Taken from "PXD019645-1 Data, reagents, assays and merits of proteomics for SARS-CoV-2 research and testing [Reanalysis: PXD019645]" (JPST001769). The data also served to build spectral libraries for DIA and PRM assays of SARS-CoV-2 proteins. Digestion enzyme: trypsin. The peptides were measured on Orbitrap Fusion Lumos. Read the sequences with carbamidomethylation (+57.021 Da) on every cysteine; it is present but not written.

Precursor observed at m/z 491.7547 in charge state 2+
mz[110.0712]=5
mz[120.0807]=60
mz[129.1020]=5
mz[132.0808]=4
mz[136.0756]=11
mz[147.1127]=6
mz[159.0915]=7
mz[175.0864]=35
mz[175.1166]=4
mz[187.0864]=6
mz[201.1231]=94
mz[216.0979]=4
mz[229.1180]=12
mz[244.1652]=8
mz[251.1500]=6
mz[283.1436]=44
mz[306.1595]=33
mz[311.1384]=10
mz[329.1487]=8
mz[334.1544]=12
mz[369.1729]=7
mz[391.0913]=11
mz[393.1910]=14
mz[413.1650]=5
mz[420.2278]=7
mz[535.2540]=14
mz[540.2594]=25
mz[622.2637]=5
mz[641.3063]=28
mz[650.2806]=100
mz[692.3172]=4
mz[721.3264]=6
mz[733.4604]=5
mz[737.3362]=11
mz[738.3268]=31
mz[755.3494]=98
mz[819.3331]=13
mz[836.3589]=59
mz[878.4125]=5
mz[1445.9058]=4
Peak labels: 147.1127 [y1]; 244.1652 [y2]; 129.1020 [y1-H2O]; 622.2637 [b5-H2O]; 721.3264 [b6-H2O]; 110.0712 [imm(H)]
Proposed sequence: [Acetyl]-MDHITVPK (good, 90%)
Chemical formula: C43H71N11O13S
Theoretical neutral mass: 981.4954 Da
Error: -0.5 ppm
Share of listed intensity explained: 4%
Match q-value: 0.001
Precursor neutral mass: 981.495 Da
Order not fixed by the main ion series: M1-V6